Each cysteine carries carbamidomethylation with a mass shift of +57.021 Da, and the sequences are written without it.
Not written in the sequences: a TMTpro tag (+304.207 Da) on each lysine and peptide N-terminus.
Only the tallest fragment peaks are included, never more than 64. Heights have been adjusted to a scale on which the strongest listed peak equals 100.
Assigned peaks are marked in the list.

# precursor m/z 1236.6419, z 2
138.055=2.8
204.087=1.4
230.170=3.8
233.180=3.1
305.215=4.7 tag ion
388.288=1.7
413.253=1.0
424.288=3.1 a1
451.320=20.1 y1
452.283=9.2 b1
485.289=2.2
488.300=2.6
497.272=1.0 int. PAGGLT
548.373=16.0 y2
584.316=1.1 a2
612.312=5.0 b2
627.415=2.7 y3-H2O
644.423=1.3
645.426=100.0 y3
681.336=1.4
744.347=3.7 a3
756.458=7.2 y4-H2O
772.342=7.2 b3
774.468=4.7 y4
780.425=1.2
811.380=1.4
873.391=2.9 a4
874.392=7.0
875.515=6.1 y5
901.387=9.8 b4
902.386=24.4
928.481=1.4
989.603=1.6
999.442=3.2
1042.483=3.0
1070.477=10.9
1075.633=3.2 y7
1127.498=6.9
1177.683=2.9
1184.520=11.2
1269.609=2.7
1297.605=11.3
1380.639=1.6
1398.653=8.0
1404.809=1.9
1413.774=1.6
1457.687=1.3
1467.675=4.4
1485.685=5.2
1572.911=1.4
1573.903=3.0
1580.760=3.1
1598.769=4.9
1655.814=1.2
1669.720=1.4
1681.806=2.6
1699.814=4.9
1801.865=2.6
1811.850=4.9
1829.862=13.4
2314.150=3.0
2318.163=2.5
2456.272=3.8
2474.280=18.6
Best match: FCCEPAGGLTSLTEPPK
Conf.: 99%
PTMs: only the fixed ones
Elemental formula: C96[13C]14H176N22[15N]4O33S2
Calculated monoisotopic mass: 2471.2686 Da
Precursor error: +0.3 ppm
Share of listed intensity explained: 50%
Cleavages seen: 10 of 16
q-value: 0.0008
Protein: NADH dehydrogenase [ubiquinone] flavoprotein 2, mitochondrial (Ndufv2, P19234)
Residues: 222-238
Observed mass: 2471.269 Da

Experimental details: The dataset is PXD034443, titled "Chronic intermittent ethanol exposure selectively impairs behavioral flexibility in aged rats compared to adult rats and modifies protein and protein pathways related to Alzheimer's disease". Biological source: Rattus norvegicus. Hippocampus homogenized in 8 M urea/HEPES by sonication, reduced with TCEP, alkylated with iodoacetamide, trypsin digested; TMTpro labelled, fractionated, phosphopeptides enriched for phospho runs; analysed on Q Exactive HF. The proteins were cleaved with trypsin. Recorded on Q Exactive HF.